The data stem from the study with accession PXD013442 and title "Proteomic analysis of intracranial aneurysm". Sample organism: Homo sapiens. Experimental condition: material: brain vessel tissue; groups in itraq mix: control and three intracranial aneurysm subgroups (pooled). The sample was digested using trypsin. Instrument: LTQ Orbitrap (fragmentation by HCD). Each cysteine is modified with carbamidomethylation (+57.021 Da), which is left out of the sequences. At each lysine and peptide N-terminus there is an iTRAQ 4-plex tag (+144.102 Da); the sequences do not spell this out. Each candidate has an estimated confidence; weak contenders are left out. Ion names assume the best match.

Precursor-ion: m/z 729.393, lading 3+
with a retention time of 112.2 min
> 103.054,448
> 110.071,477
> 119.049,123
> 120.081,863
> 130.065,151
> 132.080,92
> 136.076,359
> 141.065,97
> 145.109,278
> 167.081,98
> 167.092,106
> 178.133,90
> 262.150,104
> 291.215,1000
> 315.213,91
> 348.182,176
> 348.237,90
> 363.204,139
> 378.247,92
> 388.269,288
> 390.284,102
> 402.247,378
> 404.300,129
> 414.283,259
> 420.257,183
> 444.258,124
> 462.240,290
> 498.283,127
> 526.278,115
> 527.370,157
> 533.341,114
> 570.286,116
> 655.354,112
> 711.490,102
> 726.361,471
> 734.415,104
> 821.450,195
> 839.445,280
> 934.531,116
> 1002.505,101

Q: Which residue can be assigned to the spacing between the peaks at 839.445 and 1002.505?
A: Delta = 163.060; match: tyrosine (Y) (residue mass 163.063).

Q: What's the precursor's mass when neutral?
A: Taking the proton mass 1.00728 off the m/z and then multiplying by 3 gives 2185.157 Da.

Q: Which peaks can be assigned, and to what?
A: 110.071 imm. H; 120.081 imm. F; 136.076 imm. Y; 145.109 intact tag; 291.215 y1; 402.247 y2-H2O; 420.257 y2; 498.283 a3; 526.278 b3; 533.341 y3; 570.286 b8(2+); 726.361 b5; 734.415 y5; 821.450 y6; 839.445 b6; 934.531 y7; 1002.505 b7

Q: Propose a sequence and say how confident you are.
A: {"AFYAELYHIISSNLEK": "high, 99%"}

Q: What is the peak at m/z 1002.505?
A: The peak at m/z 1002.505 is b7: the first 7 residues (AFYAELY), charge 1+.